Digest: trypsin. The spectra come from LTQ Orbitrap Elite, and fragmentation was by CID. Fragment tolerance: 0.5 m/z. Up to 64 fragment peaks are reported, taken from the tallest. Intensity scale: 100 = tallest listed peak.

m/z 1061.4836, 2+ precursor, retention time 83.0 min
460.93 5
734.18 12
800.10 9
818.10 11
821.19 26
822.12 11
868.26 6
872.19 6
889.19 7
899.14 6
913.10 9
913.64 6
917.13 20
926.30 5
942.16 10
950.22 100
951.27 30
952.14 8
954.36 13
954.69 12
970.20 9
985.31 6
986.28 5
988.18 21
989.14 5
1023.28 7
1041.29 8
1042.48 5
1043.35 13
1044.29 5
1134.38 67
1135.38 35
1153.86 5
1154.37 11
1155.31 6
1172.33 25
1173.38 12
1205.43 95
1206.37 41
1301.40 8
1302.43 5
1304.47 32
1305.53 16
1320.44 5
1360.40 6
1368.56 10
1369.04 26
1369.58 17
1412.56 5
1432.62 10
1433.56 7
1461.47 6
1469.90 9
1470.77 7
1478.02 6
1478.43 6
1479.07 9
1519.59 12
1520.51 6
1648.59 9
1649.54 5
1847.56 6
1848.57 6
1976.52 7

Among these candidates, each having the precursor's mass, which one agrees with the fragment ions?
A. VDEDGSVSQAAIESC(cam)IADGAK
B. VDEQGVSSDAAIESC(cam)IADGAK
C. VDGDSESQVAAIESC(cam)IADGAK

The answer is VDGDSESQVAAIESC(cam)IADGAK, option C. Count the b and y ions that match: 13 for A, 13 for B and 19 for C.

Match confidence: 0.99
Assignments:
460.93  y5
734.18  y7
800.10  b8-H2O
818.10  b8
821.19  y8
822.12  y8 isotope
868.26  y17++
889.19  a9
899.14  b9-H2O
917.13  b9
950.22  y9
951.27  y9 isotope
954.36  y19++
970.20  b10-H2O
988.18  b10
989.14  b10 isotope
1041.29  b11-H2O
1042.48  b11-H2O isotope
1134.38  y11
1135.38  y11 isotope
1154.37  b12-H2O
1172.33  b12
1173.38  b12 isotope
1205.43  y12
1206.37  y12 isotope
1301.40  b13
1302.43  b13 isotope
1304.47  y13
1305.53  y13 isotope
1360.40  a14
1432.62  y14
1433.56  y14 isotope
1519.59  y15
1648.59  y16
1649.54  y16 isotope
1847.56  b18
1848.57  b18 isotope